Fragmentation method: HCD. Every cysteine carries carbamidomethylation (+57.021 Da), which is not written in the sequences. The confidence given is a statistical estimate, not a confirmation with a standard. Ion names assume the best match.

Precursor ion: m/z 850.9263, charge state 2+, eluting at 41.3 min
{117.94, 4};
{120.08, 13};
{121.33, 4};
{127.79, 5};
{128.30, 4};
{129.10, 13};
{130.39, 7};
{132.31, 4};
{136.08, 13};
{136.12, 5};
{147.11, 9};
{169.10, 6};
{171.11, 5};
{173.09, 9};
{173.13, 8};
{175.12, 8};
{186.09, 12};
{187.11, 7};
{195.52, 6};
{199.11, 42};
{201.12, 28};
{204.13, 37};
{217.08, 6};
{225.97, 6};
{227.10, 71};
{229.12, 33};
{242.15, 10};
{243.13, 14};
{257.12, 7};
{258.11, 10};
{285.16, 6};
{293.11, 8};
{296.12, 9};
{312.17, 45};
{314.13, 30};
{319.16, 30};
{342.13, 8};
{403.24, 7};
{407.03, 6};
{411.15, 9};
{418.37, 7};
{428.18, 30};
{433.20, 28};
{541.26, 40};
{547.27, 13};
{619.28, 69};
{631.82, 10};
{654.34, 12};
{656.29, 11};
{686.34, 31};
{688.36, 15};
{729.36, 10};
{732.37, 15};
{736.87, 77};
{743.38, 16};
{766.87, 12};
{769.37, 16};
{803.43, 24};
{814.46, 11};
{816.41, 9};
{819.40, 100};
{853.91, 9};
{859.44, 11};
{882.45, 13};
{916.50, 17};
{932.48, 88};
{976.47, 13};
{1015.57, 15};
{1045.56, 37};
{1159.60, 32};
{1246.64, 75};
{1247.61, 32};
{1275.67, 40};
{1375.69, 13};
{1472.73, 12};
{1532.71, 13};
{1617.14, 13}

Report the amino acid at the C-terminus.
K, lysine.

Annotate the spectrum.
y1 +K 147.11; y2 +G 204.13; y3 +N[+0.9840] 319.16; y4 +N 433.20; y5 +W 619.28; y6 +I 732.37; y7 +S 819.40; y8 +I 932.48; y9 +I 1045.56; y10 +N 1159.60; y11 +S 1246.64; y12 +E 1375.69; y13 +P 1472.73; y13^2+ 736.87; b2 +ID 229.12; b6 656.29; b7 +I 769.37; b8 +I 882.45; y1-H2O 129.10; y2-NH3 187.11; a2 201.12; PE-CO internal 199.11; ES internal 217.08; PE internal 227.10; PES-H2O internal 296.12; PES internal 314.13; DPE internal 342.13; PESN internal 428.18; PESNI internal 541.26; PESNII internal 654.34

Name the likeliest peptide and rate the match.
1. IDPESNIISIWNN[+0.9840]GK (99%)

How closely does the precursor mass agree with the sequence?
Error in ppm: -2.2 (calculated m/z 850.9281).

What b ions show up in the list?
b2, b6, b7 and b8.

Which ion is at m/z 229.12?
m/z 229.12 represents b2, namely the first 2 residues (ID), charge 1+.

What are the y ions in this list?
y1, y2, y3, y4, y5, y6, y7, y8, y9, y10, y11, y12 and y13.